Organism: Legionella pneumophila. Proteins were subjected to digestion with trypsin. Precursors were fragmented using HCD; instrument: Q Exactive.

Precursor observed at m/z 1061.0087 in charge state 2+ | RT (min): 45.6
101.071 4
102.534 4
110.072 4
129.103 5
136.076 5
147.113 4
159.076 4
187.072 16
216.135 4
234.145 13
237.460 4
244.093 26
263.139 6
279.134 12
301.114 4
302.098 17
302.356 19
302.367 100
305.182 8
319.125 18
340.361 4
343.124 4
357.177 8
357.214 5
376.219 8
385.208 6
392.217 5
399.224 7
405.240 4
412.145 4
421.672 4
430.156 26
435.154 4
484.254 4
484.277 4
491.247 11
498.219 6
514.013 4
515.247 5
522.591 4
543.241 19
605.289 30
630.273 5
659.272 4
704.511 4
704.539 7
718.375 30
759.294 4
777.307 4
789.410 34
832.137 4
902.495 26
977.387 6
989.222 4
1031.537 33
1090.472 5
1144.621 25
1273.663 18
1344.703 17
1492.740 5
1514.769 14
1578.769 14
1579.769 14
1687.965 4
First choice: DADQLSM(ox)AEIELAINDAASK (confidence 0.99)
Elemental formula: C87H145N23O36S
Precursor error: +4.0 ppm
Explained intensity: 64%
Cleavages seen: 18 of 19
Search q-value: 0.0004
Stretches of unproven order: D1-A2
Peak labels:
101.071 4 imm. Q
102.534 4 unassigned
110.072 4 unassigned
129.103 5 y1-H2O
136.076 5 unassigned
147.113 4 y1
159.076 4 a2
187.072 16 b2
216.135 4 y2-H2O
234.145 13 y2
237.460 4 unassigned
244.093 26 DQ internal
263.139 6 unassigned
279.134 12 unassigned
301.114 4 NDA internal
302.098 17 b3
302.356 19 unassigned
302.367 100 unassigned
305.182 8 y3
319.125 18 unassigned
340.361 4 unassigned
343.124 4 unassigned
357.177 8 DQL internal
357.214 5 unassigned
376.219 8 y4
385.208 6 unassigned
392.217 5 unassigned
399.224 7 unassigned
405.240 4 unassigned
412.145 4 b4-H2O
421.672 4 unassigned
430.156 26 b4
435.154 4 SM(ox)AE internal
484.254 4 unassigned
484.277 4 unassigned
491.247 11 y5
498.219 6 unassigned
514.013 4 unassigned
515.247 5 a5
522.591 4 unassigned
543.241 19 b5
605.289 30 y6
630.273 5 b6
659.272 4 unassigned
704.511 4 unassigned
704.539 7 unassigned
718.375 30 y7
759.294 4 b7-H2O
777.307 4 b7
789.410 34 y8
832.137 4 unassigned
902.495 26 y9
977.387 6 b9
989.222 4 unassigned
1031.537 33 y10
1090.472 5 b10
1144.621 25 y11
1273.663 18 y12
1344.703 17 y13
1492.740 5 unassigned
1514.769 14 y15-CH4SO
1578.769 14 y15
1579.769 14 y15 iso1
1687.965 4 unassigned